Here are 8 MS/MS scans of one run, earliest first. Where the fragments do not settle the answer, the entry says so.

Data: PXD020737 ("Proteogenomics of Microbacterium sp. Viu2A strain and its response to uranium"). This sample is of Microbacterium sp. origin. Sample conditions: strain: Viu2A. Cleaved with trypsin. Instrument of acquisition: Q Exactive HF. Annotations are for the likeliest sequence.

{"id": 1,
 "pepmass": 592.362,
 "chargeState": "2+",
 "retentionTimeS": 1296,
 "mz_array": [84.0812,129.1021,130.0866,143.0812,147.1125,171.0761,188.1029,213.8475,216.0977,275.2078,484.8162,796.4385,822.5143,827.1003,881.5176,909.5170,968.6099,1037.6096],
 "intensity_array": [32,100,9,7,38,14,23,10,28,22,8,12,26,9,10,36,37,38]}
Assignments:
84.0812  imm K-NH3
129.1021  y1-H2O
130.0866  y1-NH3
147.1125  y1
188.1029  a2
216.0977  b2
275.2078  y2
484.8162  y8++
796.4385  b7
881.5176  a8
909.5170  b8
1037.6096  b9
ID: NTPDRLVLKK (90%)
Formula: C52H94N16O15
Matched intensity: 77%
Order not shown by the fragments: N1-T2, P3-V7

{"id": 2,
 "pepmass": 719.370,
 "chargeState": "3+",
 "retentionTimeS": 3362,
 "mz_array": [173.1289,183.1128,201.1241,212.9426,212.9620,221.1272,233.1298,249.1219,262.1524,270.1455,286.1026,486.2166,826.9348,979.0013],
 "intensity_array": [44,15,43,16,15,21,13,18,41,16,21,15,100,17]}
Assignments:
173.1289  a2
183.1128  b2-H2O
201.1241  b2
262.1524  y2
270.1455  b3-H2O
486.2166  b5-H2O
826.9348  y14++
ID: LSSTDPNLQNIPVRTEESR (60%)

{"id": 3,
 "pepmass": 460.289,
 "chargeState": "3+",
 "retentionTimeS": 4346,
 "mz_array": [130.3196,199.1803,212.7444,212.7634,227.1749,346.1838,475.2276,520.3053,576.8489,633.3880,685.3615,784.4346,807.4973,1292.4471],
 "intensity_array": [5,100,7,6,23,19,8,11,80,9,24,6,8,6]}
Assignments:
199.1803  a2
227.1749  b2
346.1838  y4
475.2276  y5
520.3053  y10++
576.8489  y11++
633.3880  y12++
685.3615  y7
784.4346  y8
ID: LIIVRVPLEGGGR (99%)
Formula: C62H111N19O16
Matched intensity: 90%
Order not shown by the fragments: V4-R5, P7-L8, G10-R13

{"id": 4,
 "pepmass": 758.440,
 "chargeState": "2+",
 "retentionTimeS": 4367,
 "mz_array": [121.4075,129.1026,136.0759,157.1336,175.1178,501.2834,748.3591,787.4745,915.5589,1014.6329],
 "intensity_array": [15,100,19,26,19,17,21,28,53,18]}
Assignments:
157.1336  a2
175.1178  y1
787.4745  y7
915.5589  y8
1014.6329  y9
ID: ALTTDVKAELVSIR (90%)
Formula: C66H118N18O22
Matched intensity: 46%
Order not shown by the fragments: A1-D5, A8-I13

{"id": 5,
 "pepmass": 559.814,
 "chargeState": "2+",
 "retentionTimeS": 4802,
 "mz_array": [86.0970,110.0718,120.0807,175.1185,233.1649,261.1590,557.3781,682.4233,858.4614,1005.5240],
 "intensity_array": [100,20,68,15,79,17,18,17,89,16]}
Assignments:
86.0970  imm L/I
120.0807  imm F
175.1185  y1
233.1649  a2
261.1590  b2
557.3781  y5
858.4614  y8
1005.5240  y9
ID: IFADDVVALR (90%)
Formula: C51H83N13O15
Matched intensity: 92%
Order not shown by the fragments: A3-D5, V6-L9

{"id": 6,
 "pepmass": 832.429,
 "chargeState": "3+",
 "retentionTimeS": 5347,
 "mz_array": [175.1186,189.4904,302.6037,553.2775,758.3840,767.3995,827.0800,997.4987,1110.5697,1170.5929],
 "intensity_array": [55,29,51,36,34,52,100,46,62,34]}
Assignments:
175.1186  y1
553.2775  y5
758.3840  b7
767.3995  y7
997.4987  y9
1110.5697  y10
ID: RQALSMAINRDEITETIFSGSR (90%)
Formula: C104H175N33O36S
Matched intensity: 57%
Order not shown by the fragments: R1-A7, I8-E12, T14-E15, T16-I17, F18-S21

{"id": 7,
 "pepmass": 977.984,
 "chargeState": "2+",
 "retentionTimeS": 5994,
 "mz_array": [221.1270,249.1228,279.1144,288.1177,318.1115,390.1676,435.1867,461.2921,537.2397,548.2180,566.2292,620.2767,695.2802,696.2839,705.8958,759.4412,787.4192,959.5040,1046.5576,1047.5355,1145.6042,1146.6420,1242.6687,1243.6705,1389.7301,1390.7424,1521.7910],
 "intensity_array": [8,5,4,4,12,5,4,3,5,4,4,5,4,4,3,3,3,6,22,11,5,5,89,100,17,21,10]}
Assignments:
221.1270  a2
249.1228  b2
279.1144  internal MF
288.1177  internal TGE
318.1115  internal GEM
435.1867  b4
548.2180  b5-H2O
566.2292  b5
695.2802  b6-H2O
759.4412  y7
959.5040  y9
1046.5576  y10
1145.6042  y11
1242.6687  y12
1243.6705  y12 isotope
1389.7301  y13
1390.7424  y13 isotope
ID: FTGEMFPVSAETEAVIAR (90%)
Formula: C87H135N21O28S
Matched intensity: 85%
Order not shown by the fragments: F1-T2, G3-E4, A10-E11, T12-R18

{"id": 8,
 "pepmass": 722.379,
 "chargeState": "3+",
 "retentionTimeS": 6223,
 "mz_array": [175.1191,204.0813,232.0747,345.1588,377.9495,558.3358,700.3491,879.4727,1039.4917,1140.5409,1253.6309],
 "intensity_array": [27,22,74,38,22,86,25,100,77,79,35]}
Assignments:
175.1191  y1
204.0813  a2
232.0747  b2
345.1588  b3
558.3358  y5
700.3491  b7
879.4727  y8
1039.4917  y9
1140.5409  y10
1253.6309  y11
ID: AC(cam)IAQGVIVLTC(cam)GTYGNVIR (90%)
Formula: C93H157N27O28S2
Matched intensity: 96%
Order not shown by the fragments: A1-C2, A4-V7, I8-V9, G13-Y15, G16-I19